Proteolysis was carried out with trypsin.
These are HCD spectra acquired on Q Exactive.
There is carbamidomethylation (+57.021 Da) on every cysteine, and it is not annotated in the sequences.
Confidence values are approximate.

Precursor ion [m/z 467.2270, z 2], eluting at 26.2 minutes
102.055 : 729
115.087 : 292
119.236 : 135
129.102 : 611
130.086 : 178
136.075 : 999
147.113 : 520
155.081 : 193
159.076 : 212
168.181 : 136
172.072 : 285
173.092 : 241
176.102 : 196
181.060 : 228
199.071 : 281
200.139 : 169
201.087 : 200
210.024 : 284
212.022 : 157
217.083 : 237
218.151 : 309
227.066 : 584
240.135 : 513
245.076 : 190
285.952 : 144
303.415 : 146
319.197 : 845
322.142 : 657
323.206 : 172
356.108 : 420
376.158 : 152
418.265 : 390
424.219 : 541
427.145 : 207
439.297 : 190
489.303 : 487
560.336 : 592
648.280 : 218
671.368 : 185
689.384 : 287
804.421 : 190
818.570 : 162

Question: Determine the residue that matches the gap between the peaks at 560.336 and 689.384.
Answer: Gap 129.048: glutamate (E), residue mass 129.043.

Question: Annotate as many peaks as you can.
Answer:
| m/z | ion |
|---|---|
| 147.113 | y1 +K |
| 218.151 | y2 +A |
| 319.197 | y3 +T |
| 418.265 | y4 +V |
| 489.303 | y5 +A |
| 560.336 | y6 +A |
| 689.384 | y7 +E |
| 804.421 | y8 +D |
| 245.076 | b2 +ED |
| 129.102 | y1-H2O |
| 130.086 | y1-NH3 |
| 200.139 | y2-H2O |
| 671.368 | y7-H2O |
| 227.066 | b2-H2O |
| 356.108 | b3-H2O |
| 427.145 | b4-H2O |
| 102.055 | a1 |
| 217.083 | a2 |
| 155.081 | internal TA-H2O |
| 173.092 | internal TA |
| 201.087 | internal EA |

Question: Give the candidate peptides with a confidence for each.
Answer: EDEAAVTAK [good]

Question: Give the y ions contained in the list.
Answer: y1, y2, y3, y4, y5, y6, y7 and y8.

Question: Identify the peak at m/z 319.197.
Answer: The peak at m/z 319.197 is y3: the last 3 residues (TAK), charge 1+.

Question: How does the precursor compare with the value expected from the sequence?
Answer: m/z calculated: 467.2298. Resulting error: -6.0 ppm.